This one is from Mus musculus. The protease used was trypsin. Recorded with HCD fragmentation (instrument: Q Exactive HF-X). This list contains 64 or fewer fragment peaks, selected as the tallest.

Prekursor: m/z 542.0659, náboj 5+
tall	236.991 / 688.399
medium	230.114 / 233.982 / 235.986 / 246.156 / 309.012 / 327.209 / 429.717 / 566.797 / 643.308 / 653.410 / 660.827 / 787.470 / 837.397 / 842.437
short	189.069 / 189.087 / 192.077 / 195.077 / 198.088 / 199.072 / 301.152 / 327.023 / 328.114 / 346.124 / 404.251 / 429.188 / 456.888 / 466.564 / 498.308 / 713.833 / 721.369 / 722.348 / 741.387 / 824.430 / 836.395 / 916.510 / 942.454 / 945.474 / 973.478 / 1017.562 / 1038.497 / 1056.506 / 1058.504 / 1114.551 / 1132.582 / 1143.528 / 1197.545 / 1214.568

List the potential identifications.
1. TQASKDRPDATNTGMDTEVGLNKEK (confidence 0.99)

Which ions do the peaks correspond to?
230.114 b2; 301.152 b3; 328.114 internal DTE-H2O; 346.124 internal DTE; 404.251 y3; 566.797 y10^2; 643.308 b12^2; 660.827 y12^2; 688.399 y6; 713.833 b14-NH3^2; 722.348 b14^2; 787.470 y7; 916.510 y8; 1017.562 y9; 1038.497 y19^2; 1132.582 y10; 1143.528 b22-NH3^2
Probable second peptide in the scan: RIVEQDTMPPKGVR, 3+, precursor 542.63. Ions: 498.308 b4; 653.410 y6; 741.387 b6; 842.437 b7; 973.478 b8